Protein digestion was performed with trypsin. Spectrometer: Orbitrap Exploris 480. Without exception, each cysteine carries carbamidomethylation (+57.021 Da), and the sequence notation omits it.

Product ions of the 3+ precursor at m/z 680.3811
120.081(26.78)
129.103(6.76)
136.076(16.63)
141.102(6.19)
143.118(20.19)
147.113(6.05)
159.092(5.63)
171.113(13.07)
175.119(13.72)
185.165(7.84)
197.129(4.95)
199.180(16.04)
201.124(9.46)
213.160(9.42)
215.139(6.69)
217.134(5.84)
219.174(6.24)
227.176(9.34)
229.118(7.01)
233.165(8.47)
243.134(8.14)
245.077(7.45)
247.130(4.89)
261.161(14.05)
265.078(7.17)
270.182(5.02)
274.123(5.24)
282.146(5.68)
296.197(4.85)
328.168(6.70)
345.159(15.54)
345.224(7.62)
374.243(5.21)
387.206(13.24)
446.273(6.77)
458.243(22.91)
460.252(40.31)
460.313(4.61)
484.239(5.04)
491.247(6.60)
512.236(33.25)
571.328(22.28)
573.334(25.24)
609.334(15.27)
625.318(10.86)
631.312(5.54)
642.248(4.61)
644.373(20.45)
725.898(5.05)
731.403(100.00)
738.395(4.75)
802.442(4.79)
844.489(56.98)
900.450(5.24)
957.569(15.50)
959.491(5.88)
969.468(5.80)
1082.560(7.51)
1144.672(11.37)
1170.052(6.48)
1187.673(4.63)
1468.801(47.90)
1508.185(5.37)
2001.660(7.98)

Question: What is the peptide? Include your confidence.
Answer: IICLAPPSTEILSALGLDR
Probability correct: 98%
Runners-up: nothing close

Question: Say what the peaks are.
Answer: {"y7": 731.403, "y8": 844.489, "y14": 1468.801, "y4": 460.252, "int(PPSTE)": 512.236, "y5": 573.334, "int(ICLA)": 458.243, "b5": 571.328, "y6": 644.373, "int(LG-CO)": 143.118, "a2": 199.180, "int(CLA)": 345.159, "y9": 957.569, "y1": 175.119, "b3": 387.206, "int(LG)": 171.113, "int(PPSTEI)": 625.318, "int(LS)": 201.124, "b2": 227.176, "int(EI)": 243.134, "b10": 1082.560, "int(LD)": 229.118, "int(EI-CO)": 215.139, "int(PPS)": 282.146, "int(IC)": 274.123, "y14-H2O(2+)": 725.898, "y11": 1187.673}

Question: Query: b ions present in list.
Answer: b2, b3, b5 and b10.

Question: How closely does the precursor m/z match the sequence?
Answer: The m/z calculates to 680.3784, so the error is +4.0 ppm.

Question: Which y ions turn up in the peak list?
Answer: y1, y4, y5, y6, y7, y8, y9, y11 and y14.